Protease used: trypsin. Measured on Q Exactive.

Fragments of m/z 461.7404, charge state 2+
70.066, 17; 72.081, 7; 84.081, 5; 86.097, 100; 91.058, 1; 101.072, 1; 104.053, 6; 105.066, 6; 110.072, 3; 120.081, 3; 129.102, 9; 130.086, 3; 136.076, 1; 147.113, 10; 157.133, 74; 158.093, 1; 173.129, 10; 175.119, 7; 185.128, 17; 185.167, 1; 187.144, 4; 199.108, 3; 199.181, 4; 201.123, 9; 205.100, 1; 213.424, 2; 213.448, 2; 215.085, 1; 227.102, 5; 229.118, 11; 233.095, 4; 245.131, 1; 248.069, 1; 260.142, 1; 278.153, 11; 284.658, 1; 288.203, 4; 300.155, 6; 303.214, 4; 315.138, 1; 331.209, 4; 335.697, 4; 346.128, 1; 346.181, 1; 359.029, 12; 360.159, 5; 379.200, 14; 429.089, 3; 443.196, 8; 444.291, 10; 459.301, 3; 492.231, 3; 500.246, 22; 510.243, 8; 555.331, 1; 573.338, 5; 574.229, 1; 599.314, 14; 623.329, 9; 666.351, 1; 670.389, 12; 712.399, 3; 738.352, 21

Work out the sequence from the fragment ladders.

With a charge of 2+, the precursor at m/z 461.7404 amounts to 921.466 Da as a neutral molecule.

y ions: C-terminus first, starting mass water plus a proton (19.018):
y1 147.113: +128.095 = K
y2 278.153: +131.040 = M
y3 379.200: +101.047 = T
y4 510.243: +131.043 = M
y5 623.329: +113.086 = L/I
y6 738.352: +115.023 = D
What is left from the last y ion to MH+: 184.12 = a gap that could be A + L/I

b series | from N-terminus | start H+ (1.007):
b2 185.128: +184.121 = a gap that could be A + L/I
b3 300.155: +115.027 = D

Partial sequence: [184.121 Da]DLMTMK. I and L are not distinguished.

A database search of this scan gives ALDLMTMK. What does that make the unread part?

- AL: calculated 184.121, observed 184.121
Its calculated mass is 921.466 Da, and the precursor gives 921.466.

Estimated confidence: 0.99
Fragment assignments: 147.113 is y(1)+, 278.153 is y(2)+, 379.200 is y(3)+, 510.243 is y(4)+, 623.329 is y(5)+, 738.352 is y(6)+, 185.128 is b(2)+, 300.155 is b(3)+, 129.102 is y(1)-H2O+, 130.086 is y(1)-NH3+, 260.142 is y(2)-H2O+, 492.231 is y(4)-H2O+, 157.133 is a(2)+, 201.123 is LD-CO internal, 205.100 is MT-CO internal, 215.085 is MT-H2O internal, 229.118 is LD internal, 233.095 is MT internal, 245.131 is LM internal, 346.181 is LMT internal, 360.159 is DLM internal, 84.081 is immonium K-NH3, 86.097 is immonium L/I, 104.053 is immonium M